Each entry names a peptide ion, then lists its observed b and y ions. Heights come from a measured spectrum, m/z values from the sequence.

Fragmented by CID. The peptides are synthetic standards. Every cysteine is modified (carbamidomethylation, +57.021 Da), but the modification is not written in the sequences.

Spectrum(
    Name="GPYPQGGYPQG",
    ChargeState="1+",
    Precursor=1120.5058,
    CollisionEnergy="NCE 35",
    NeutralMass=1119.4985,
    data=[(803.368,100,"y8+"),(820.362,58,"b8+"),(966.432,13,"y9+"),(1045.474,13,"b10+"),(657.299,12,"b7+"),(543.256,9,"b5+"),(706.315,4,"y7+"),(600.278,3,"b6+"),(917.415,3,"b9+")]
)

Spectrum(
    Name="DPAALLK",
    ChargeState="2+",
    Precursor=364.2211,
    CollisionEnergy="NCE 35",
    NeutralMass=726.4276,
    data=[(515.355,100,"y5+"),(306.708,71,"y6++"),(355.161,53,"b4+"),(444.318,48,"y4+"),(284.124,31,"b3+"),(213.087,27,"b2+"),(373.281,25,"y3+"),(260.197,17,"y2+"),(581.329,16,"b6+"),(147.113,12,"y1+"),(468.245,12,"b5+"),(612.408,3,"y6+"),(258.181,2,"y5++")]
)

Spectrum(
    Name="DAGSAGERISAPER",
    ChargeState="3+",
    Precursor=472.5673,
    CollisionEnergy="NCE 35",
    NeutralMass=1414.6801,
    data=[(615.315,100,"y12++"),(543.289,32,"y10++"),(507.770,19,"y9++"),(508.244,16,"b11++"),(586.805,13,"y11++"),(187.071,9,"b2+"),(559.283,7,"y5+"),(429.209,6,"b9++"),(331.125,5,"b4+"),(401.214,5,"y3+"),(402.162,5,"b5+"),(414.738,3,"y7++"),(244.093,2,"b3+"),(588.226,2,"b7+"),(372.667,1,"b8++"),(479.259,1,"y8++"),(744.327,1,"b8+")]
)

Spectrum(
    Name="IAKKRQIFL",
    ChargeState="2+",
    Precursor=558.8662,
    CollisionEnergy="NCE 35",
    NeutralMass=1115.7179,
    data=[(493.319,100,"b8++"),(502.324,57,"y8++"),(466.806,32,"y7++"),(419.785,24,"b7++"),(804.509,18,"y6+"),(676.414,11,"y5+"),(838.562,11,"b7+"),(279.170,7,"y2+"),(363.243,4,"b6++"),(392.254,4,"y3+"),(520.313,4,"y4+"),(932.604,4,"y7+"),(402.758,3,"y6++"),(597.419,3,"b5+"),(725.478,3,"b6+"),(185.128,2,"b2+"),(313.223,2,"b3+"),(338.711,2,"y5++"),(441.318,2,"b4+"),(1003.641,2,"y8+"),(299.213,1,"b5++")]
)

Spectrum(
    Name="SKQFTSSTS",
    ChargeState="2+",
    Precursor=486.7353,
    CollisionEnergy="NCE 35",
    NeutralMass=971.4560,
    data=[(434.214,100,"b8++"),(592.309,33,"b5+"),(381.162,28,"y4+"),(443.219,22,"y8++"),(757.336,22,"y7+"),(867.421,22,"b8+"),(216.134,17,"b2+"),(679.341,15,"b6+"),(629.278,11,"y6+"),(207.098,9,"y2+"),(766.373,9,"b7+"),(294.130,7,"y3+"),(344.193,6,"b3+"),(383.690,6,"b7++"),(340.174,2,"b6++")]
)

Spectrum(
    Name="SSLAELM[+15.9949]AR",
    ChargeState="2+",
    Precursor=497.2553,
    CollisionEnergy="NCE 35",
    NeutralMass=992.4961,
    data=[(706.355,100,"y6+"),(635.318,90,"y5+"),(506.276,64,"y4+"),(488.235,61,"b5+"),(393.191,34,"y3+"),(359.193,30,"b4+"),(819.392,23,"b8+"),(288.155,20,"b3+"),(246.156,15,"y2+"),(601.319,14,"b6+"),(748.355,11,"b7+"),(175.071,7,"b2+"),(453.739,6,"y8++"),(353.681,2,"y6++")]
)

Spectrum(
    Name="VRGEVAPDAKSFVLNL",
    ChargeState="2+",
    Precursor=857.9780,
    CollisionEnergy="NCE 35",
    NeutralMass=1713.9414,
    data=[(612.346,100,"b6+"),(824.426,85,"b8+"),(792.431,54,"b15++"),(1023.558,46,"b10+"),(891.530,39,"y8+"),(895.463,38,"b9+"),(541.309,27,"b5+"),(735.409,25,"b14++"),(1103.609,20,"y10+"),(442.241,16,"b4+"),(678.867,15,"b13++"),(1356.727,14,"b13+"),(1257.659,12,"b12+"),(820.493,7,"y7+"),(1174.647,7,"y11+"),(709.399,6,"b7+"),(629.333,5,"b12++"),(1110.590,5,"b11+"),(1459.779,4,"y14+"),(1469.811,4,"b14+"),(555.799,3,"b11++"),(692.398,3,"y6+"),(1273.715,3,"y12+"),(359.229,2,"y3+"),(412.717,2,"b8++"),(458.297,2,"y4+"),(512.283,2,"b10++"),(605.366,2,"y5+"),(808.444,2,"y15++"),(1006.557,2,"y9+"),(256.177,1,"b2+")]
)

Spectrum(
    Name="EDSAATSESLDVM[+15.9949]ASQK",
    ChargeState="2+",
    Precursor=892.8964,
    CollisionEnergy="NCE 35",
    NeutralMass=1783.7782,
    data=[(994.487,100,"y9+"),(1210.562,86,"y11+"),(794.371,78,"y7+"),(1311.610,65,"y12+"),(580.276,37,"y5+"),(1123.530,35,"y10+"),(679.344,32,"y6+"),(1106.448,30,"b11+"),(907.455,24,"y8+"),(433.241,21,"y4+"),(791.305,21,"b8+"),(1382.647,21,"y13+"),(362.203,13,"y3+"),(770.862,13,"y15++"),(1205.517,13,"b12+"),(474.183,11,"b5+"),(878.337,10,"b9+"),(991.421,10,"b10+"),(662.263,9,"b7+"),(1352.552,9,"b13+"),(575.231,8,"b6+"),(828.375,8,"y16++"),(1423.589,8,"b14+"),(691.827,4,"y13++"),(727.346,4,"y14++"),(1453.684,4,"y14+"),(332.109,2,"b3+"),(562.269,2,"y10++"),(605.785,2,"y11++"),(656.308,2,"y12++"),(1510.621,2,"b15+")]
)

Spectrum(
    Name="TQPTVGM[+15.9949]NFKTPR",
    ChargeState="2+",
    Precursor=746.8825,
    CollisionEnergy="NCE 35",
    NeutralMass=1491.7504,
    data=[(632.329,100,"y11++"),(1263.651,17,"y11+"),(966.483,10,"y8+"),(527.282,5,"b5+"),(272.172,4,"y2+"),(373.219,3,"y3+"),(501.314,3,"y4+"),(533.279,3,"y9++"),(731.339,3,"b7+"),(1065.551,3,"y9+"),(230.114,2,"b2+"),(483.745,2,"y8++"),(648.383,2,"y5+"),(1120.546,2,"b10+"),(1221.593,2,"b11+"),(428.214,1,"b4+"),(762.426,1,"y6+"),(992.451,1,"b9+")]
)

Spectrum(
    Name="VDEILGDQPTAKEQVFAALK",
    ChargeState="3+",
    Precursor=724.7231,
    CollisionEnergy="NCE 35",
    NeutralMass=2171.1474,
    data=[(801.928,100,"y15++"),(858.470,71,"y16++"),(979.533,18,"y18++"),(915.012,17,"y17++"),(570.313,12,"b5+"),(651.874,10,"y12++"),(773.417,10,"y14++"),(715.904,9,"y13++"),(457.229,8,"b4+"),(344.145,5,"b3+"),(1037.047,5,"y19++"),(552.824,3,"y10++"),(517.306,2,"y9++"),(549.340,2,"y5+"),(627.335,2,"b6+"),(648.408,2,"y6+"),(698.851,2,"b13++"),(812.415,2,"b15++"),(870.420,2,"b8+"),(905.509,2,"y8+"),(215.103,1,"b2+"),(776.466,1,"y7+")]
)